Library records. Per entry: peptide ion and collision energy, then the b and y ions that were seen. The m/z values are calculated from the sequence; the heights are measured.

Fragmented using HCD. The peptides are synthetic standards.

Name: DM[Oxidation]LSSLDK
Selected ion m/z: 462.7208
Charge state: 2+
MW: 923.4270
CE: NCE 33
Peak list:
[147.113,47.6%] = y1+;
[262.140,38.8%] = y2+;
[263.070,58.2%] = b2+;
[375.224,11.8%] = y3+;
[376.154,9.9%] = b3+;
[462.256,58.3%] = y4+;
[549.288,87.0%] = y5+;
[662.372,100.0%] = y6+
$$$$

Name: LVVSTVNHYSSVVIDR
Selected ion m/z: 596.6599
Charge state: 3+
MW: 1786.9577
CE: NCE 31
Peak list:
[175.119,15.9%] = y1+;
[213.160,46.6%] = b2+;
[290.146,1.6%] = y2+;
[312.228,2.0%] = b3+;
[403.230,5.2%] = y3+;
[500.308,3.0%] = b5+;
[502.298,9.1%] = y4+;
[538.280,7.5%] = y9++;
[595.302,11.4%] = y10++;
[599.376,8.2%] = b6+;
[644.836,7.2%] = y11++;
[688.399,5.0%] = y6+;
[695.360,15.7%] = y12++;
[738.876,39.7%] = y13++;
[775.431,19.6%] = y7+;
[788.410,100.0%] = y14++;
[837.944,12.8%] = y15++;
[938.494,21.2%] = y8+;
[1075.553,9.2%] = y9+;
[1189.596,9.6%] = y10+
$$$$

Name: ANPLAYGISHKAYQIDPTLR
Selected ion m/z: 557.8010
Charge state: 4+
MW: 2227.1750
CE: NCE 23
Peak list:
[175.119,0.3%] = y1+;
[186.087,17.4%] = b2+;
[243.655,4.1%] = y4++;
[283.140,0.3%] = b3+;
[301.169,1.2%] = y5++;
[389.251,0.4%] = y3+;
[396.224,0.4%] = b4+;
[447.914,0.2%] = y11+++;
[476.925,0.3%] = y12+++;
[486.303,14.6%] = y4+;
[533.626,1.0%] = y14+++;
[587.981,2.5%] = y15+++;
[601.330,5.0%] = y5+;
[602.838,0.7%] = y10++;
[611.660,7.7%] = y16+++;
[612.330,4.4%] = b12++;
[649.355,3.3%] = y17+++;
[671.367,1.2%] = y11++;
[681.706,100.0%] = y18+++;
[687.346,0.4%] = b7+;
[714.414,2.5%] = y6+;
[714.883,3.1%] = y12++;
[719.720,1.3%] = y19+++;
[799.936,2.9%] = y14++;
[800.430,2.8%] = b8+;
[871.947,0.3%] = b16++;
[881.468,2.0%] = y15++;
[916.986,5.2%] = y16++;
[973.528,0.8%] = y17++;
[1005.536,0.8%] = y8+;
[1076.573,0.3%] = y9+
$$$$

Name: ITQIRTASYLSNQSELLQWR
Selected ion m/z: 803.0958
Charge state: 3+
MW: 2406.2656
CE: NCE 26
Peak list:
[175.119,20.3%] = y1+;
[215.139,12.6%] = b2+;
[245.132,2.2%] = y3++;
[343.198,4.9%] = b3+;
[358.216,2.7%] = y5++;
[361.198,56.9%] = y2+;
[436.253,3.1%] = b8++;
[489.257,71.7%] = y3+;
[517.785,20.2%] = b9++;
[530.283,4.6%] = y8++;
[574.327,6.0%] = b10++;
[587.304,10.7%] = y9++;
[602.341,59.2%] = y4+;
[612.383,5.2%] = b5+;
[617.843,11.3%] = b11++;
[630.820,5.6%] = y10++;
[674.865,12.0%] = b12++;
[687.362,2.4%] = y11++;
[713.430,2.5%] = b6+;
[715.425,45.5%] = y5+;
[738.894,34.5%] = b13++;
[782.410,18.5%] = b14++;
[784.468,16.5%] = b7+;
[844.468,50.9%] = y6+;
[846.931,9.8%] = b15++;
[847.928,4.4%] = y14++;
[871.500,23.1%] = b8+;
[903.473,11.1%] = b16++;
[931.500,100.0%] = y7+;
[1033.045,4.0%] = y17++;
[1034.563,60.2%] = b9+;
[1059.558,25.2%] = y8+;
[1097.074,7.3%] = y18++;
[1147.647,48.4%] = b10+;
[1173.601,15.3%] = y9+;
[1234.679,18.4%] = b11+;
[1260.633,28.0%] = y10+;
[1348.722,11.3%] = b12+;
[1476.781,4.0%] = b13+
$$$$